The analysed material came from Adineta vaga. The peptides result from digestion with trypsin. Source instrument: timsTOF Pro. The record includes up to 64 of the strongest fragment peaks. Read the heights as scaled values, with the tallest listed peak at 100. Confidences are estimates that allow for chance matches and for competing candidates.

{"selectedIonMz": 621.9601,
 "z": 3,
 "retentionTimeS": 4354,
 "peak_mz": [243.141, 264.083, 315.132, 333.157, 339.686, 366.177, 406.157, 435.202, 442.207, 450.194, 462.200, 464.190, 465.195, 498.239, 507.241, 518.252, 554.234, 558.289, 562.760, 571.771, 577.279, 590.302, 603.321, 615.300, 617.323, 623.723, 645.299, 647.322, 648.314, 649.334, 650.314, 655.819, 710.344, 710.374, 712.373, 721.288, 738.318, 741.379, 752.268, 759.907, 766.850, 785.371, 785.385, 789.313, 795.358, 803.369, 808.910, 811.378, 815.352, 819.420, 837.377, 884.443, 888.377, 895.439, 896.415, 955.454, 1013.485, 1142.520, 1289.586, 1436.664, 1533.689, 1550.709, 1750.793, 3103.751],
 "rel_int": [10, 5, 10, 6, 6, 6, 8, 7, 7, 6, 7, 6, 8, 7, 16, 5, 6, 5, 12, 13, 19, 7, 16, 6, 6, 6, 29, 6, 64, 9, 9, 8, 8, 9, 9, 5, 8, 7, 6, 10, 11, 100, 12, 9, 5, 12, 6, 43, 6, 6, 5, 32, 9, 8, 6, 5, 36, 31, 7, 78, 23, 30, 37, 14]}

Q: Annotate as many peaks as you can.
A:
internal EAN: 315.132
internal ANF: 333.157
internal EVH: 366.177
internal EANF: 462.200
y3: 464.190
y8-H2O++: 498.239
y8++: 507.241
y9-H2O++: 562.760
y9++: 571.771
y4: 577.279
y10++: 645.299
y5: 648.314
y12-H2O++: 766.850
y6: 785.371
y13++: 811.378
y7: 884.443
y8: 1013.485
y9: 1142.520
y10: 1289.586
y11: 1436.664
y12-NH3: 1533.689
y12: 1550.709
y14: 1750.793

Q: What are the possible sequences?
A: IEANFFEEVHALEC(+57.02)R
Reliability: firm

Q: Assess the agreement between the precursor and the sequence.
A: Against the calculated m/z of 621.9613, the error is -2.0 ppm.

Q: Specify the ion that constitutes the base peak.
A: The signal at m/z 785.371 corresponds to y6, namely the last 6 residues (HALECR), charge 1+.

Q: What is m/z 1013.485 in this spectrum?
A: The ion y8 gives the peak at m/z 1013.485; it corresponds to the last 8 residues (EVHALECR), charge 1+.